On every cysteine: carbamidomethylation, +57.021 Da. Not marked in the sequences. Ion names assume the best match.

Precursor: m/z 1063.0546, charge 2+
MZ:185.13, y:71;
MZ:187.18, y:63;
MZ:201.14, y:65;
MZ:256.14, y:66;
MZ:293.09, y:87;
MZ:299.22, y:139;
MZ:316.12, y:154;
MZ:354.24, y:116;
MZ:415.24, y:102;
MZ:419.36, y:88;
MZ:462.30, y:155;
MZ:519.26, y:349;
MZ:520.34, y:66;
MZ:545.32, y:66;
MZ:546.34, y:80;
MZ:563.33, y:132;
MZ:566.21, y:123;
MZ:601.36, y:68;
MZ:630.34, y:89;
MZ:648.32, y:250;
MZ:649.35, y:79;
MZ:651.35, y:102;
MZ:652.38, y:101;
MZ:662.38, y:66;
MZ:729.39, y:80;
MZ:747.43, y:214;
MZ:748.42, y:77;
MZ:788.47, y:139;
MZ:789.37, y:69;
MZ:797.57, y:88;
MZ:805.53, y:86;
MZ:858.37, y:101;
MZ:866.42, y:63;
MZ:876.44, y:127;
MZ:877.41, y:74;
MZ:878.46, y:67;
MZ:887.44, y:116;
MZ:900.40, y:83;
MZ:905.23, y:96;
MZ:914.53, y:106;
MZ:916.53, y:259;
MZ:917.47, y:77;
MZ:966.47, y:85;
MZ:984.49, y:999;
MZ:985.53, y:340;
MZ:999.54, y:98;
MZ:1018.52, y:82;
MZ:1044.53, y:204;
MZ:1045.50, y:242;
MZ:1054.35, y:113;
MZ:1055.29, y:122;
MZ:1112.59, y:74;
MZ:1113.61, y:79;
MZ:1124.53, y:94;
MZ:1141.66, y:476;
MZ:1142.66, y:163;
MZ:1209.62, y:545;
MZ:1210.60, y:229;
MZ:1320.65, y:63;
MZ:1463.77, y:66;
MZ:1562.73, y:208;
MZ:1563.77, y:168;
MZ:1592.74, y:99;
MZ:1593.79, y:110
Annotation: [(256.14, "y2+"), (419.36, "y3+"), (662.38, "y5+"), (887.44, "y7+"), (984.49, "y8+"), (1112.59, "y10+"), (1209.62, "y11+"), (1562.73, "y14+"), (563.33, "b5+"), (788.47, "b7+"), (916.53, "b8+"), (1141.66, "b11+"), (1463.77, "b14+"), (966.47, "y8-H2O+"), (519.26, "y9-H2O++"), (1320.65, "y12-NH3+"), (545.32, "b5-H2O+"), (546.34, "b5-NH3+"), (1124.53, "b11-NH3+"), (1113.61, "a11+"), (1054.35, "p-H2O++"), (789.37, "b7+ M+1"), (917.47, "b8+ M+1"), (985.53, "y8+ M+1"), (1142.66, "b11+ M+1"), (1210.60, "y11+ M+1"), (1563.77, "y14+ M+1")]
Plausible peptides: {"K(+8.01)IGQQPQQPGAPPQQDYTK(+8.01)": "99%"}
Modifications: a heavy SILAC label on K1 and a heavy SILAC label on K19
Precursor mass error: +0.6 ppm
Share of listed intensity explained: 56%
Taxon: Homo sapiens
Neutral mass: 2124.095 Da

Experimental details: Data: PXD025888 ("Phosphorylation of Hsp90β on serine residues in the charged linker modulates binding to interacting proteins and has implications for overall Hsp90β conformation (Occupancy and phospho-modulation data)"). Species sampled: Homo sapiens. Instrument = Orbitrap Fusion. Fragment m/z values are accurate only to about 0.5.